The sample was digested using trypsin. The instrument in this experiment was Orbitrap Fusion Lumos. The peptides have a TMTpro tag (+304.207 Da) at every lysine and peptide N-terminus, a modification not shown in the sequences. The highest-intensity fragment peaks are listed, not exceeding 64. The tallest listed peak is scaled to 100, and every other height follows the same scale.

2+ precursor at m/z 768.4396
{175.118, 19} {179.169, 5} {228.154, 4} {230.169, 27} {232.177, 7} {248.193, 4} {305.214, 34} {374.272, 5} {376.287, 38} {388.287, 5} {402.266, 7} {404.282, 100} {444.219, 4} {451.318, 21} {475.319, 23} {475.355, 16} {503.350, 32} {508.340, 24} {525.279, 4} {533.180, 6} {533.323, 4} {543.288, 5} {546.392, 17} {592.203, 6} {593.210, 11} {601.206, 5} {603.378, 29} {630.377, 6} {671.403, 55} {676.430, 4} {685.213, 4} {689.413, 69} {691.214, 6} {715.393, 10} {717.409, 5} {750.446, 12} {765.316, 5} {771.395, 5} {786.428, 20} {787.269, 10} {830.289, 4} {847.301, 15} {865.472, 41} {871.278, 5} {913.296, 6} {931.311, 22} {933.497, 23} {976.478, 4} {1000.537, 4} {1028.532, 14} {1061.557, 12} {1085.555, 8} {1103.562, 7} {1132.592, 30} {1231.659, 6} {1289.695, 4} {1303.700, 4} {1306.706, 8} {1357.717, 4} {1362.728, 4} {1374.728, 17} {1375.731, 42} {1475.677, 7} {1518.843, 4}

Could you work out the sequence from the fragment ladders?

The precursor is at m/z 768.4396, its charge is 2+, and its neutral mass is 1534.865 Da.

y ions read from the C-terminal end; the starting point is water plus a proton (19.018):
y1 451.318: +432.300 = K(+304.21)
y2 508.340: +57.022 = G
y3 671.403: +163.063 = Y
y4 786.428: +115.025 = D
y5 933.497: +147.069 = F
y6 1061.557: +128.060 = Q
y7 1132.592: +71.035 = A
Between the last y ion and the whole peptide (MH+): 403.28 = V with the terminal +304.21

b ladder as read from the N-terminus, with a proton (1.007) as the base:
b1 404.282: +403.275 = V with the terminal +304.21
b2 475.319: +71.037 = A
b3 603.378: +128.059 = Q
b4 750.446: +147.068 = F
b5 865.472: +115.026 = D
b6 1028.532: +163.060 = Y
b7 1085.555: +57.023 = G
Delta mass, final b ion to full peptide (MH+ minus water): 432.31 = K(+304.21)

The matched peptide reads VAQFDYGK and has a calculated mass of 1534.864 Da.

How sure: secure
Matched peaks: 305.214 whole tag, 376.287 a1+, 404.282 b1+, 451.318 y1+, 475.319 b2+, 508.340 y2+, 603.378 b3+, 671.403 y3+, 750.446 b4+, 786.428 y4+, 865.472 b5+, 933.497 y5+, 1000.537 a6+, 1028.532 b6+, 1061.557 y6+, 1085.555 b7+, 1132.592 y7+